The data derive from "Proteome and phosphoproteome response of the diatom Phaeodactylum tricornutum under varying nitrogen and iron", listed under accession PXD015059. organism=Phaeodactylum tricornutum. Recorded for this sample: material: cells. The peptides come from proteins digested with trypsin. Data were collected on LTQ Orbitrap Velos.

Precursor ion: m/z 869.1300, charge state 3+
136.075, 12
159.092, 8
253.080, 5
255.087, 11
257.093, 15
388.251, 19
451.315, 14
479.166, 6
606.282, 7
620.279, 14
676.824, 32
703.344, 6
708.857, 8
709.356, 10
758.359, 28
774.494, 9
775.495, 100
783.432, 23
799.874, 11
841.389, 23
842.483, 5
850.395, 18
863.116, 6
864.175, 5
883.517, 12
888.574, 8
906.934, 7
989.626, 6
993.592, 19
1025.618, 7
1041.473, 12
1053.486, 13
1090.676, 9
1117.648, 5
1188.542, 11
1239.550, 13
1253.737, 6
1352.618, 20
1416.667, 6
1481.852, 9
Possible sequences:
- (itraq8)-SGTSWDDWLYTTLPNLK(itraq8) (prob. 0.99)
Precursor mass error: -0.1 ppm; Explained intensity: 42%; Bond coverage: 8 of 16; Protein: Flavodoxin-like domain-containing protein (PTTT1_LOCUS35102, A0A8J9X989); Measured neutral mass: 2604.368 Da; Order not fixed by the main ion series: S1-D7, P14-L16
Ions assigned: 451.315 [y1] | 775.495 [y4] | 388.251 [y4++] | 888.574 [y5] | 989.626 [y6] | 1090.676 [y7] | 1253.737 [y8] | 1053.486 [b7] | 1239.550 [b8] | 1352.618 [b9] | 863.116 [prec-H2O+++] | 136.075 [imm. Y] | 159.092 [imm. W]